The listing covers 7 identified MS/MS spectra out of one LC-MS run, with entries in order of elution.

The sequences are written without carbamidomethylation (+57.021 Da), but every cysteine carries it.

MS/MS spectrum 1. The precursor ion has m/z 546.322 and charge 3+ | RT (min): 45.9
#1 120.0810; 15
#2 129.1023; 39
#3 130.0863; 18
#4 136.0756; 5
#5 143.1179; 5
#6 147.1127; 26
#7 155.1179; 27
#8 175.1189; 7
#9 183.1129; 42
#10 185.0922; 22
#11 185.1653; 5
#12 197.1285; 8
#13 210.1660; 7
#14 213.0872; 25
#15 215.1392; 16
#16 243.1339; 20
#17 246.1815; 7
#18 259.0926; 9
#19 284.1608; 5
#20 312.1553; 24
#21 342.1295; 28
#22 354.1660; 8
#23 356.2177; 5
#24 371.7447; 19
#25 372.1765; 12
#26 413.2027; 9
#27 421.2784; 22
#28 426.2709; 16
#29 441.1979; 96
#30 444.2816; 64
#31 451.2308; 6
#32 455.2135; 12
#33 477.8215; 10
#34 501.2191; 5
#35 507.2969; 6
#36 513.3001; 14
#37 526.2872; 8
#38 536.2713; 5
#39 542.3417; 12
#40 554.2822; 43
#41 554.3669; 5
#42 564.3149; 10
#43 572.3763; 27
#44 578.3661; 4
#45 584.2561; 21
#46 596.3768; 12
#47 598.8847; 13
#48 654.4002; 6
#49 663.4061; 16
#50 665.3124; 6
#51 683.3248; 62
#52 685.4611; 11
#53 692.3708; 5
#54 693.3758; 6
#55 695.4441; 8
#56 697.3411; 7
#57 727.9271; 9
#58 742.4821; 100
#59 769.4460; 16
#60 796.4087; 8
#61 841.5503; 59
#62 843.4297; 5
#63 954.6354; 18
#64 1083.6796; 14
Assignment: [+26.0157]-VGEEIEIVGIKPTVK
Reliability: 0.85
Peak labels: 129.10 y1-H2O+; 130.09 y1-NH3+; 147.11 y1+; 155.12 a2+; 183.11 b2+; 215.14 int(EI-CO); 243.13 int(EI); 246.18 y2+; 259.09 int(EE); 284.16 a3+; 312.16 b3+; 354.17 int(EEI-H2O); 356.22 int(IEI); 371.74 y7++; 372.18 int(EEI); 413.20 a4+; 421.28 y8++; 426.27 y4-H2O+; 441.20 b4+; 444.28 y4+; 477.82 y9++; 501.22 int(EEIE); 526.29 a5+; 536.27 b5-H2O+; 542.34 y10++; 554.28 b5+; 554.37 y5-H2O+; 572.38 y5+; 598.88 y11++; 654.40 y12-H2O++; 663.41 y12++; 665.31 b6-H2O+; 683.32 b6+; 685.46 y6+; 727.93 y13++; 742.48 y7+; 796.41 b7+; 841.55 y8+; 954.64 y9+; 1083.68 y10+

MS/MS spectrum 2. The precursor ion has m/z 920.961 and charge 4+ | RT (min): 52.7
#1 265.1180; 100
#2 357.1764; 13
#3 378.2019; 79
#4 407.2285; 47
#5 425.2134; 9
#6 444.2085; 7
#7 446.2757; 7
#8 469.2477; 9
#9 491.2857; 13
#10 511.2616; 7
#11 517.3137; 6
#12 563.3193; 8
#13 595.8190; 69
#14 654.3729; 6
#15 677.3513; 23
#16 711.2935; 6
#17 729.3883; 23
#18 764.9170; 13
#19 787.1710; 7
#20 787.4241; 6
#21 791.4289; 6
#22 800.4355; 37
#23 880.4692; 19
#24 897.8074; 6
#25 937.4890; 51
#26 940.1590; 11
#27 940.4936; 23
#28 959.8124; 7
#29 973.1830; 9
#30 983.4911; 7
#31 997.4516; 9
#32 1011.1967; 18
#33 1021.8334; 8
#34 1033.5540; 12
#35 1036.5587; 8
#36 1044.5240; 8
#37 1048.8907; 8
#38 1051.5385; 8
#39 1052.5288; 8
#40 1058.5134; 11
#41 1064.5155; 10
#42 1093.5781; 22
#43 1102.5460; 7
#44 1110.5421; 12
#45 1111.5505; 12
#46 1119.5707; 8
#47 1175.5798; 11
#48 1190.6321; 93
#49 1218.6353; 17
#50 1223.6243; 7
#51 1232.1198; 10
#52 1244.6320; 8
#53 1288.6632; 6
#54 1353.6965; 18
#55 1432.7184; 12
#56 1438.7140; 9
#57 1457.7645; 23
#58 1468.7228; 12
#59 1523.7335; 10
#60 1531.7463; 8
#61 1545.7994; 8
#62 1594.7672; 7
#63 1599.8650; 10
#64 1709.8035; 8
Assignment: TYLLQDAN[+0.9840]GQIIETHSVSAGLDYPGVGPEHAWLK
Reliability: 0.95
Peak labels: 265.12 b2+; 357.18 int(LQD); 378.20 b3+; 425.21 int(THSV); 446.28 y3+; 469.25 y8++; 491.29 b4+; 517.31 y4+; 595.82 y11++; 654.37 y5+; 677.35 y12++; 880.47 y7+; 937.49 y8+; 983.49 y19-NH3++; 1036.56 y9+; 1093.58 y10+; 1102.55 y21-NH3++; 1175.58 y22++; 1190.63 y11+; 1232.12 y23++; 1288.66 y24++; 1353.70 y12+; 1438.71 y27++; 1468.72 y13+; 1531.75 y29++

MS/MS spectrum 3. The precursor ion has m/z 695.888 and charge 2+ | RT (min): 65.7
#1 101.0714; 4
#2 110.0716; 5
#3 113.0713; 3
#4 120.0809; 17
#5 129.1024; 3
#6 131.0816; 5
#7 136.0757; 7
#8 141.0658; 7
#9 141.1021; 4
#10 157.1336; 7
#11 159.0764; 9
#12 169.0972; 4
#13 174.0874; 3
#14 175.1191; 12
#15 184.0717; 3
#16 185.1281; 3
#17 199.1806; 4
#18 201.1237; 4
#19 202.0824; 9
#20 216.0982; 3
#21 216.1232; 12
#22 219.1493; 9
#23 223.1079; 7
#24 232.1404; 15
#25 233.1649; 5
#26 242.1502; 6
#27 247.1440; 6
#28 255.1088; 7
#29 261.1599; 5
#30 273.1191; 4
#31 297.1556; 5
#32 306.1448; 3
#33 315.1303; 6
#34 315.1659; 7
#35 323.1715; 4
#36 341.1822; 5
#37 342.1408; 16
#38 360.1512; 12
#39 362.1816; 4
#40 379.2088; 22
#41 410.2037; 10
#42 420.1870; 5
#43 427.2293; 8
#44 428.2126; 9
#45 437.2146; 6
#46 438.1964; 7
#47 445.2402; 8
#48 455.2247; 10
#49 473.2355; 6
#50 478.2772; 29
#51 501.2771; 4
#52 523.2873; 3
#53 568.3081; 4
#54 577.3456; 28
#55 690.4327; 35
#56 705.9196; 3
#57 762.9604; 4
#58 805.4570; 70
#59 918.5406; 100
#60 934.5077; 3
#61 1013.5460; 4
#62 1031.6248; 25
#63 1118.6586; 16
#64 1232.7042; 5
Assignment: GTNSLLDLVVFGR
Reliability: 0.99
Peak labels: 120.08 imm. F; 131.08 a2+; 141.07 b2-H2O+; 159.08 b2+; 174.09 int(NS-CO); 175.12 y1+; 184.07 int(NS-H2O); 201.12 int(SL); 202.08 int(NS); 216.10 int(TN); 219.15 int(VF-CO); 232.14 y2+; 247.14 int(VF); 255.11 b3-H2O+; 273.12 b3+; 297.16 int(NSL-H2O); 315.17 int(NSL); 342.14 b4-H2O+; 360.15 b4+; 362.18 y3-NH3+; 379.21 y3+; 445.24 a5+; 455.22 b5-H2O+; 473.24 b5+; 478.28 y4+; 568.31 b6-H2O+; 577.35 y5+; 690.43 y6+; 805.46 y7+; 918.54 y8+; 1031.62 y9+; 1118.66 y10+; 1232.70 y11+

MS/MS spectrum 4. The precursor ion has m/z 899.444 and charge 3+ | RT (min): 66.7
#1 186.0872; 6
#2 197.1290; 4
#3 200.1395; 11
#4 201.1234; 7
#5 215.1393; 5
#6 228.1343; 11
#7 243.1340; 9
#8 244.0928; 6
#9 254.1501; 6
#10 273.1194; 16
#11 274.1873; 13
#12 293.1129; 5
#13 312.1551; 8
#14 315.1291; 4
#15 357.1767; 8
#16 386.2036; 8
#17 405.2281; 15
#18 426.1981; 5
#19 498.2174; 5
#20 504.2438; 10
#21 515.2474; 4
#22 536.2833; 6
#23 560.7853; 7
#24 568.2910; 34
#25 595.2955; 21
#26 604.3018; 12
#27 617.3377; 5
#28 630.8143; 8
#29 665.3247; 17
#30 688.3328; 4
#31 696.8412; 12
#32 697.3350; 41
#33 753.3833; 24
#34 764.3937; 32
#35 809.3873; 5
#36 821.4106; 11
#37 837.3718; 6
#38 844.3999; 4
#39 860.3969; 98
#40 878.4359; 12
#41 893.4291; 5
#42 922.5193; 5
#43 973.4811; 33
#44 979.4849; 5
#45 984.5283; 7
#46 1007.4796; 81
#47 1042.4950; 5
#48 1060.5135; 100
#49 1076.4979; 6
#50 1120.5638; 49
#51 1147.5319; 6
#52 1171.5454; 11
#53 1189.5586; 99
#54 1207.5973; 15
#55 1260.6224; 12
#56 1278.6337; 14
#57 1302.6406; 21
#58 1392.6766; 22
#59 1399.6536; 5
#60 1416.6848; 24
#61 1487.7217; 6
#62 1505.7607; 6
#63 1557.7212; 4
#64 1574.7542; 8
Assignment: AVLDHEVGGEISANLESLYEYMVR with an M+2 precursor
Reliability: 0.99
Peak labels: 186.09 int(AN); 200.14 int(NL-CO); 201.12 int(IS); 215.14 int(EI-CO); 228.13 int(NL); 243.13 int(EI); 244.09 int(GGE); 273.12 int(SAN); 274.19 y2+; 293.11 int(YE); 357.18 int(NLE); 386.20 int(ISAN); 405.23 y3+; 504.24 b10++; 536.28 b5+; 560.79 b11++; 568.29 y4+; 595.30 b12-H2O++; 604.30 b12++; 630.81 b13-H2O++; 665.32 b6+; 688.33 b14-NH3++; 696.84 b14++; 697.34 y5+; 753.38 b15++; 764.39 b7+; 809.39 b16-NH3++; 821.41 b8+; 860.40 y6+; 878.44 b9+; 973.48 y7+; 979.48 a10+; 1007.48 b10+; 1042.50 y8-H2O+; 1060.51 y8+; 1120.56 b11+; 1171.55 y9-H2O+; 1189.56 y9+; 1207.60 b12+; 1278.63 b13+; 1302.64 y10+; 1392.68 b14+; 1399.65 y11-NH3+; 1416.68 y11+; 1487.72 y12+; 1505.76 b15+; 1557.72 y13-NH3+; 1574.75 y13+

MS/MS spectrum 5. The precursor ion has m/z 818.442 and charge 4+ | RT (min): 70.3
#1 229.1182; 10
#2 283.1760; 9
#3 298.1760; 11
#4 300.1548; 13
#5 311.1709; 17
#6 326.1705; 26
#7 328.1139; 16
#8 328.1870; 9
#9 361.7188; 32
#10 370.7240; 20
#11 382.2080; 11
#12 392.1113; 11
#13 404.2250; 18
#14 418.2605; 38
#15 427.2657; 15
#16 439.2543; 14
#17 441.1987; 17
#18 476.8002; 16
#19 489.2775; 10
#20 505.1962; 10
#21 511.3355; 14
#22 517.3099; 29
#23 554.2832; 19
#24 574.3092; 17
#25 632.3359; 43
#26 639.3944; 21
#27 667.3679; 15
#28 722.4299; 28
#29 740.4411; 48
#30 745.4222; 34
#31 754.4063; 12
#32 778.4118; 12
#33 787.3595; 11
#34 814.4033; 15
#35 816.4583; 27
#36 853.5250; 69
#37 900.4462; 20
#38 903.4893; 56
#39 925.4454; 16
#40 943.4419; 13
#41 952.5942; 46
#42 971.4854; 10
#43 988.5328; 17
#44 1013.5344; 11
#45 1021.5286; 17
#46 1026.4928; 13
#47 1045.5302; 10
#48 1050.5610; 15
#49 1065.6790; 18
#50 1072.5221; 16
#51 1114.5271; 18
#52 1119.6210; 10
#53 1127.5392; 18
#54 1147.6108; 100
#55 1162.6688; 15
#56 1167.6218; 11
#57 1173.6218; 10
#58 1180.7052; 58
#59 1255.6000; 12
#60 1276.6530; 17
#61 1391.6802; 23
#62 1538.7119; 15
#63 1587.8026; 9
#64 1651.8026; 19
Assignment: RVALAQTLVLDPDIILM[+15.9949]DEPFSALDIQTR with an M+1 precursor
Reliability: 0.99
Peak labels: 229.12 int(LD); 300.15 int(ALD); 326.17 int(LDP); 328.11 int(DPD); 328.19 int(VLD); 361.72 b7-H2O++; 370.72 b7++; 392.11 int(M[+15.9949]DE); 404.23 y3+; 418.26 b8-H2O++; 427.27 b8++; 439.25 int(PDII); 441.20 int(LDPD); 476.80 b9++; 505.20 int(LM[+15.9949]DE); 511.34 b5+; 517.31 y4+; 574.31 y10++; 632.34 y5+; 639.39 b6+; 722.43 b7-H2O+; 740.44 b7+; 745.42 y6+; 816.46 y7+; 853.53 b8+; 903.49 y8+; 952.59 b9+; 1013.53 y18-CH4SO++; 1045.53 y18++; 1050.56 y9+; 1065.68 b10+; 1147.61 y10+; 1180.71 b11+; 1276.65 y11+; 1391.68 y12+; 1538.71 y13+; 1587.80 y14-CH4SO+; 1651.80 y14+

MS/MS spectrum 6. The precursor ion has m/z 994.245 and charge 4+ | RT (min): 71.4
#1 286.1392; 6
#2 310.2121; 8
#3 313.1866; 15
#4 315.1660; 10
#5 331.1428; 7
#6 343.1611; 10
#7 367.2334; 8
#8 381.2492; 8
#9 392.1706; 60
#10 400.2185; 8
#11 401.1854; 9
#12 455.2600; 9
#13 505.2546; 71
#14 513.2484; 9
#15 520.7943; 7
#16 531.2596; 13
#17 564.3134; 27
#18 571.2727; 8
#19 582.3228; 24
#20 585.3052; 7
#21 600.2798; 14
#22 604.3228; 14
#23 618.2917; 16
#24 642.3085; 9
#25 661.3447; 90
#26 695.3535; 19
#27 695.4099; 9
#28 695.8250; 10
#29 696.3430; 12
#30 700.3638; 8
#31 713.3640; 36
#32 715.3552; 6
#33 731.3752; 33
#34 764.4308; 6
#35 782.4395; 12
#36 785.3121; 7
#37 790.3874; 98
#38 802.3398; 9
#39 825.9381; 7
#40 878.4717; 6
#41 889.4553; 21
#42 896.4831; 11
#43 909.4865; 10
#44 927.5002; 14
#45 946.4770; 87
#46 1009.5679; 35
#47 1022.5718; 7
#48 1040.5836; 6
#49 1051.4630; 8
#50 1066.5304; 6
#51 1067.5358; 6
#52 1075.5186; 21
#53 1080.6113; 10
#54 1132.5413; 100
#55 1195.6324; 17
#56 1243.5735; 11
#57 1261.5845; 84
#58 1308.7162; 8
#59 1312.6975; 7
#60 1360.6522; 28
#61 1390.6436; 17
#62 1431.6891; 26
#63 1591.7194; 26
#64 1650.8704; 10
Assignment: LAQSMSIPVIASGGLSNLADIDNLCAVEGEGVEGVICGR with an M+2 precursor
Reliability: 0.98
Peak labels: 286.14 int(VEG); 310.21 int(IPV); 313.19 b3+; 315.17 int(LSN); 331.14 int(CAV); 343.16 int(IDN); 381.25 int(PVIA); 392.17 y3+; 400.22 b4+; 505.25 y4+; 513.25 b5-H2O+; 531.26 b5+; 600.28 b6-H2O+; 604.32 y5+; 618.29 b6+; 661.34 y6+; 713.36 b7-H2O+; 731.38 b7+; 790.39 y7+; 889.46 y8+; 909.49 b9-H2O+; 927.50 b9+; 946.48 y9+; 1022.57 b10-H2O+; 1040.58 b10+; 1075.52 y10+; 1132.54 y11+; 1243.57 y12-H2O+; 1261.58 y12+; 1312.70 b14+; 1360.65 y13+; 1431.69 y14+; 1591.72 y15+

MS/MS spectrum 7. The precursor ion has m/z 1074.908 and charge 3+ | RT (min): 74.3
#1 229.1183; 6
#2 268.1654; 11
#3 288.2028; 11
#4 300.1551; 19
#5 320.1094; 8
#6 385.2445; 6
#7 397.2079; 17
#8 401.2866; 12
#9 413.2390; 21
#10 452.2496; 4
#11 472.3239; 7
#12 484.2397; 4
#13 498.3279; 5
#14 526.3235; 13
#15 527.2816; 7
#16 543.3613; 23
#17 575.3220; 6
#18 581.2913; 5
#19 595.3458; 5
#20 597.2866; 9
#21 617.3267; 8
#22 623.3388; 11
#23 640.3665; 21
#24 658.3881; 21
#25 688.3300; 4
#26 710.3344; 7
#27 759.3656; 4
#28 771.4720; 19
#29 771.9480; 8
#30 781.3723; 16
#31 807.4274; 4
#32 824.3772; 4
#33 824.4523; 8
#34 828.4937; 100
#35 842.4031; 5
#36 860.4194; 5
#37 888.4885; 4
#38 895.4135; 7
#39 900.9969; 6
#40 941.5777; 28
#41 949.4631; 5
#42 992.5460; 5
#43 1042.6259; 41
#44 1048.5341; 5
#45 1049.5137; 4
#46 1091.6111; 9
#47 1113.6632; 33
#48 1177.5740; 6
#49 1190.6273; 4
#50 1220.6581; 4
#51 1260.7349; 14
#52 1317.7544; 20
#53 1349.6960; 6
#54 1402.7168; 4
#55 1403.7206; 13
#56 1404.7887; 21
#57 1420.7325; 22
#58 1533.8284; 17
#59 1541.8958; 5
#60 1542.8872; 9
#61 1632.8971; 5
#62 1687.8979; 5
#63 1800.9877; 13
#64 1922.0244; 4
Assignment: LDALLNPSPAVEEAPAVESGFATLGLDAAILR with an M+2 precursor
Reliability: 0.99
Peak labels: 229.12 b2+; 268.17 int(PAV); 288.20 y2+; 300.16 b3+; 385.24 a4+; 397.21 int(PAVE); 401.29 y3+; 413.24 b4+; 452.25 int(PSPAV); 472.32 y4+; 484.24 int(PAVES); 498.33 a5+; 526.32 b5+; 543.36 y5+; 581.29 int(PSPAVE); 597.29 int(PAVEEA); 623.34 b6-NH3+; 640.37 b6+; 658.39 y6+; 771.47 y7+; 807.43 b8-NH3+; 824.45 b8+; 828.49 y8+; 901.00 y18++; 941.58 y9+; 992.55 b10+; 1042.63 y10+; 1091.61 b11+; 1113.66 y11+; 1190.63 y24-NH3++; 1220.66 b12+; 1260.73 y12+; 1317.75 y13+; 1349.70 b13+; 1402.72 b14-H2O+; 1403.72 b14-H2O+ isotope; 1404.79 y14+; 1420.73 b14+; 1533.83 y15+; 1632.90 y16+; 1687.90 b17+; 1800.99 y18+

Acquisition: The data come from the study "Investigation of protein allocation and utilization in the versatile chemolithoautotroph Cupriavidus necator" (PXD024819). The biological source of the sample is Cupriavidus necator H16. Experimental condition: strain: H16 (DSM 428); genome: GCA_000009285.2; material: whole cells; setting: chemostat steady state; medium: minimal medium, ammonium limitation (fructose carbon source); dilution rate: 0.20 per hour. The enzyme used for digestion was trypsin. The fragmentation method was HCD, and the measurements were made on Q Exactive HF.